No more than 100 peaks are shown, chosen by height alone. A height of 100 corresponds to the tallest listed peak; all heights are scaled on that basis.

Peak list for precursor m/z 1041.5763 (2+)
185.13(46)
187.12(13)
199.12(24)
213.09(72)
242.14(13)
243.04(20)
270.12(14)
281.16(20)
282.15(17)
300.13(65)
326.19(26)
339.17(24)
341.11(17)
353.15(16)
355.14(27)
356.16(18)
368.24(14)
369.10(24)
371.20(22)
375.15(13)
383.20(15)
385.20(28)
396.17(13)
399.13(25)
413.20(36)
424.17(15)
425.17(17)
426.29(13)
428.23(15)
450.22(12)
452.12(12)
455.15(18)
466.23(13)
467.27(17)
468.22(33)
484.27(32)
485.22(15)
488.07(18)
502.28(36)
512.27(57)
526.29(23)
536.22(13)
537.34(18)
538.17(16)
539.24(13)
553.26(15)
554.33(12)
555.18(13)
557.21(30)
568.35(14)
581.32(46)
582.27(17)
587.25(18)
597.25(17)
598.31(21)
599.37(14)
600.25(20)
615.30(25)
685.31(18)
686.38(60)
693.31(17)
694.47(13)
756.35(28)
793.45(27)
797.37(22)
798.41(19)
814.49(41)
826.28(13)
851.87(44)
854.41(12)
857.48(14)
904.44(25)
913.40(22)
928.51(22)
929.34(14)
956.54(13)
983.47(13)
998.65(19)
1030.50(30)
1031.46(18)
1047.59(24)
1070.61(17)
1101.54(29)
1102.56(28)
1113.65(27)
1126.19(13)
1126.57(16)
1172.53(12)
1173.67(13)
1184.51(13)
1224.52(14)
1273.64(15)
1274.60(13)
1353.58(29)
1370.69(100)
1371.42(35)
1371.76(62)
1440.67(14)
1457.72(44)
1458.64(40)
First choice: VLIEGLSPTAATDQAINQIK
Confidence: firm
Mods: none
Theoretical neutral mass: 2081.1368 Da
Precursor mass error: +0.6 ppm
Matched intensity: 34%
Species: Trichodesmium erythraeum
Neutral mass: 2081.138 Da
Order not shown by the fragments: V1-L2, T12-D13, N17-K20
Peak identities:
ion	m/z
y4	502.28
y5	615.30
y6	686.38
y7	814.49
y9	1030.50
y10	1101.54
y11	1172.53
y12	1273.64
y13	1370.69
y14	1457.72
b2	213.09
b3	326.19
b4	455.15
b5	512.27
y2-H2O	242.14
y3-NH3	371.20
y5-NH3	598.31
y7-NH3	797.37
y14-NH3	1440.67
a2	185.13
y4-H2O or a5	484.27
y9 isotope	1031.46
y12 isotope	1274.60
y14 isotope	1458.64

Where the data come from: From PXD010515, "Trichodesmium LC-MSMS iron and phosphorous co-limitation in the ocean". Sample origin: Trichodesmium erythraeum IMS101. Recorded for this sample: strain: IMS101. Peptides were generated by digestion with trypsin. The peptides were measured on Orbitrap Fusion. Low-resolution MS/MS; allow 0.5 m/z on fragment masses.